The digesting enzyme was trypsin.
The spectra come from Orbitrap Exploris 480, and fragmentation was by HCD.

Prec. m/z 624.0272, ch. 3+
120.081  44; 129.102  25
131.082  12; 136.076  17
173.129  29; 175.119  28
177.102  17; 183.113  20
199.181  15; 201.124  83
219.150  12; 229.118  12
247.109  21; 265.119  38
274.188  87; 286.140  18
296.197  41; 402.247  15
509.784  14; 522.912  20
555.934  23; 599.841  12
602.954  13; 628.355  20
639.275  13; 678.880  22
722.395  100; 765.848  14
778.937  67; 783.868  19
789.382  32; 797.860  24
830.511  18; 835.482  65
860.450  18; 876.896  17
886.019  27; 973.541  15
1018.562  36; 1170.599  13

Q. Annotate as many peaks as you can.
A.
  175.119 y(1)
  274.188 y(2)
  860.450 y(7)
  973.541 y(8)
  599.841 y(10)++
  628.355 y(11)++
  678.880 y(12)++
  722.395 y(13)++
  778.937 y(14)++
  835.482 y(15)++
  201.124 b(2)
  183.113 b(2)-H2O
  296.197 b(3)-H2O
  173.129 a(2)
  229.118 internal ID

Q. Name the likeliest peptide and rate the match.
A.
- VTLISTGPKLEQTIDVR, 0.99

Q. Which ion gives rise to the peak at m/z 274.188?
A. At m/z 274.188 the ion is y(2), which denotes the last 2 residues (VR), charge 1+.

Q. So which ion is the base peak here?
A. The ion y(13)++ accounts for m/z 722.395: the last 13 residues (STGPKLEQTIDVR), charge 2+.

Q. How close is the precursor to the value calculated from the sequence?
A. theoretical_mz=624.0263; error=+1.4 ppm.

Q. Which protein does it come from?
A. Adenylosuccinate synthetase (purA, Q6LXC0, Methanococcus maripaludis), residues 320 to 336.